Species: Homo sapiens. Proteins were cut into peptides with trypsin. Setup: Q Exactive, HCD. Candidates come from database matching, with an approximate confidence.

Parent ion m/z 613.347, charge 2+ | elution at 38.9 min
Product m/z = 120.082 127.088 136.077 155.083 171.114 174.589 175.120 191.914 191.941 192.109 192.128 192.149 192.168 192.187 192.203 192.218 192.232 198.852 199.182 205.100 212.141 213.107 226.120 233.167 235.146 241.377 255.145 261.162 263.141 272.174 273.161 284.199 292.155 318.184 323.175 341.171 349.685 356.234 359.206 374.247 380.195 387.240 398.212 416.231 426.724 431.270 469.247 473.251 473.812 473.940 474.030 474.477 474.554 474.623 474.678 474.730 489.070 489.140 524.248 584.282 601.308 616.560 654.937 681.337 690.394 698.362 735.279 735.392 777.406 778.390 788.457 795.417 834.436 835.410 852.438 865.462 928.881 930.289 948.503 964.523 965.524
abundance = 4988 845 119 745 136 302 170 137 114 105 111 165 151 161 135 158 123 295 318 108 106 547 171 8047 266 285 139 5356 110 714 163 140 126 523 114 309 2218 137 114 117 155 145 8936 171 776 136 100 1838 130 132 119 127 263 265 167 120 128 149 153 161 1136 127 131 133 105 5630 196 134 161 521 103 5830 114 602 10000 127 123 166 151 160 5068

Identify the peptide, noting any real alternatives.
FLLGPPQGGSPR
Assignment confidence: 0.99

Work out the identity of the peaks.
mz,ion
852.44,y9
398.21,y8++
233.17,a2
795.42,y8
698.36,y7
261.16,b2
965.52,y10
120.08,imm(F)
349.69,y7++
473.25,y5
601.31,y6
127.09,int. GP-CO
426.72,y9++
155.08,int. GP
272.17,y2
835.41,y9-NH3
778.39,y8-NH3
341.17,y7-NH3++
416.23,y4
226.12,int. PQ
175.12,y1
584.28,y6-NH3
777.41,y8-H2O
380.20,int. GPPQ
524.25,int. PPQGGS
948.50,y10-NH3
284.20,int. LLG
255.15,y2-NH3
356.23,b3-H2O
171.11,int. LG
431.27,b4
681.34,y7-NH3
292.16,y6-H2O++
374.25,b3
323.18,int. PPQ
359.21,y3
834.44,y9-H2O